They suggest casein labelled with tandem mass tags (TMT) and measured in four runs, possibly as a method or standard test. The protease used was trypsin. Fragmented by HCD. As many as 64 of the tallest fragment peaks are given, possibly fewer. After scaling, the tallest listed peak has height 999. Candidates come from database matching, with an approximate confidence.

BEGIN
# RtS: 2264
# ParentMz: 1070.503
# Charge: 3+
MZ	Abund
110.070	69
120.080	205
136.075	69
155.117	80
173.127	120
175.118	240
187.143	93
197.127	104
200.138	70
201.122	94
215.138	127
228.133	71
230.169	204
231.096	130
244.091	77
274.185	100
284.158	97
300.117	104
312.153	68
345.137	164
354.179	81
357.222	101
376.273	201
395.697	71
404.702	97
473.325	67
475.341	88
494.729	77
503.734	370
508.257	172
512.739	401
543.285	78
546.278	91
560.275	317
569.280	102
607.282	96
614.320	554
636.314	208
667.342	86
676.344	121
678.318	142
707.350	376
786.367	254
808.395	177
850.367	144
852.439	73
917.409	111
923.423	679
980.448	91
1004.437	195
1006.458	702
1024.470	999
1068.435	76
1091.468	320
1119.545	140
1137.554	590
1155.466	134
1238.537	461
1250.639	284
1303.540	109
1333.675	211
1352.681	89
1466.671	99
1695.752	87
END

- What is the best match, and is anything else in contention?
  [TMT6plex]-YDQATDTILTVTENIFSSMGDAGEM[Oxidation]VR [99%]

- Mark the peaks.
    175.118 y1
  274.185 y2
  607.282 y5
  678.318 y6
  850.367 y8
  1068.435 y10
  1155.466 y11
  508.257 b2
  636.314 b3
  707.350 b4
  808.395 b5
  923.423 b6
  1024.470 b7
  1137.554 b8
  1250.639 b9
  357.222 y3-CH4SO
  543.285 y5-CH4SO
  614.320 y6-CH4SO
  786.367 y8-CH4SO
  917.409 y9-CH4SO
  1004.437 y10-CH4SO
  1091.468 y11-CH4SO
  1238.537 y12-CH4SO
  1695.752 y16-CH4SO
  1006.458 b7-H2O
  1119.545 b8-H2O
  1333.675 b10-H2O
  173.127 internal TV-CO
  187.143 internal TI-CO
  197.127 internal TI-H2O
  200.138 internal NI-CO
  201.122 internal TV
  215.138 internal TI
  228.133 internal NI
  231.096 internal TE
  244.091 internal DQ
  345.137 internal TEN
  120.080 F immonium
  136.075 Y immonium
  230.169 cleaved tag